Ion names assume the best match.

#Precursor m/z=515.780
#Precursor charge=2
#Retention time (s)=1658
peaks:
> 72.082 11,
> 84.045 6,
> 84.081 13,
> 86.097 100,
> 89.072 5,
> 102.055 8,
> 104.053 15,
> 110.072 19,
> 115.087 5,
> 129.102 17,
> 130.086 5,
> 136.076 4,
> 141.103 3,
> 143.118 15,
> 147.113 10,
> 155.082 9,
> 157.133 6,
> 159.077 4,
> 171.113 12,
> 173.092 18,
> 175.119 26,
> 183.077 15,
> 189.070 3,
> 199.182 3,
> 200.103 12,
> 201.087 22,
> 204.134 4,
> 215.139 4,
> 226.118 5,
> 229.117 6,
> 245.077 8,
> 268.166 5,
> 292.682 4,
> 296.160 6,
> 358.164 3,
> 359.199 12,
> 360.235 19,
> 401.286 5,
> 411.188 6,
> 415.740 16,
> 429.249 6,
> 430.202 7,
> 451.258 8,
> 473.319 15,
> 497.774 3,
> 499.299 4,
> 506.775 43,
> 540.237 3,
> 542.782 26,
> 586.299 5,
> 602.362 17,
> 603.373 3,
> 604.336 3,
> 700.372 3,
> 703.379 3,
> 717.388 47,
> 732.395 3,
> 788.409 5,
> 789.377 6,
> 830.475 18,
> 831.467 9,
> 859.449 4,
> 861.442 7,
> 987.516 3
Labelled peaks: y1 +R at 175.119, y3 +GK at 360.235, y4 +L at 473.319, y5 +E at 602.362, y6 +D at 717.388, y6++ at 359.199, y7 +I at 830.475, y7++ at 415.740, y8++ +A at 451.258, b2 +EA at 201.087, y5-H2O++ at 292.682, b2-H2O at 183.077, b3-H2O at 296.160, b4-H2O at 411.188, a1 at 102.055, a2 at 173.092, prec-H2O++ at 506.775, int LG-CO at 143.118, int LG at 171.113, int ID at 229.117, int DE at 245.077, int IDE at 358.164, imm E-H2O at 84.045, imm K-NH3 at 84.081, imm L/I at 86.097
Putative peptide: EAIDELGKR
Posterior probability: 0.99
Mods: none; Molecular formula: C43H75N13O16; Calculated mass: 1029.5455 Da; Matched intensity: 64%; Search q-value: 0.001; Observed mass: 1029.545 Da; Order taken from the database: G7-K8

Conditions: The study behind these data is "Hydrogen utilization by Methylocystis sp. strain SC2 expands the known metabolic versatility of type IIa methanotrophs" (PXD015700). Material from Methylocystis hydrogenophila was analysed. Sample conditions: strain: SC2; material: cells. enzyme=trypsin. Instrument = Q Exactive.